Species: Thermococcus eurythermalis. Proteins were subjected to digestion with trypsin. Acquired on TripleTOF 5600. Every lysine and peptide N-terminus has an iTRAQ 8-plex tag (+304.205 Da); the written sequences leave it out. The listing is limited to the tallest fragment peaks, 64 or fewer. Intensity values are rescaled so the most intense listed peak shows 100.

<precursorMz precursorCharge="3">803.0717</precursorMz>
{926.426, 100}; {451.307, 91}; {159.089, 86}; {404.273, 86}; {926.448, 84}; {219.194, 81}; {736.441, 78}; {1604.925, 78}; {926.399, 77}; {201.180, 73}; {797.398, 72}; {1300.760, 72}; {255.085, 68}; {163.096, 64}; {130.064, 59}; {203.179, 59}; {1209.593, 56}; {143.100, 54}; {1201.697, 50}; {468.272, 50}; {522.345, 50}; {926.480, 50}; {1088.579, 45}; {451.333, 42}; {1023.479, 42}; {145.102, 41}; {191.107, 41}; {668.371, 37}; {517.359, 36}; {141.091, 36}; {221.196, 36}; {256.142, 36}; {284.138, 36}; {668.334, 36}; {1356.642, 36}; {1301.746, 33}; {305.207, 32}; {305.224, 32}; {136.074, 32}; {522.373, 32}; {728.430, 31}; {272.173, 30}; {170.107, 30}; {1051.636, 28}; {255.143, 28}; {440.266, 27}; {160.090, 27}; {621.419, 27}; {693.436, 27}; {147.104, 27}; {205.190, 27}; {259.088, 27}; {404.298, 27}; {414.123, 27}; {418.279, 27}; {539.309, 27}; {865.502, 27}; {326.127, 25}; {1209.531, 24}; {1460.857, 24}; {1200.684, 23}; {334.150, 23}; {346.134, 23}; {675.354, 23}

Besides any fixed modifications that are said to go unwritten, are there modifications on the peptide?
No modification to report.

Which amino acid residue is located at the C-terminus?
K, that is, lysine.

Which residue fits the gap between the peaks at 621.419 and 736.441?
The gap comes to 115.022. The residue that fits is aspartate (D), residue mass 115.027.

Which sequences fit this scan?
YAEEEPWFWEDVAK (99%)

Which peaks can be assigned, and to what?
  451.307 y1
  159.089 imm. W
  926.448 b5
  736.441 y4
  797.398 b4
  1209.593 b7
  468.272 b1
  522.345 y2
  1023.479 b6
  1356.642 b8
  136.074 imm. Y
  160.090 imm. W isotope
  621.419 y3
  539.309 b2
  865.502 y5

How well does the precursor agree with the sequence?
m/z calculated: 803.0737. Resulting error: -2.5 ppm.

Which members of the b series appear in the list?
b1, b2, b4, b5, b6, b7 and b8.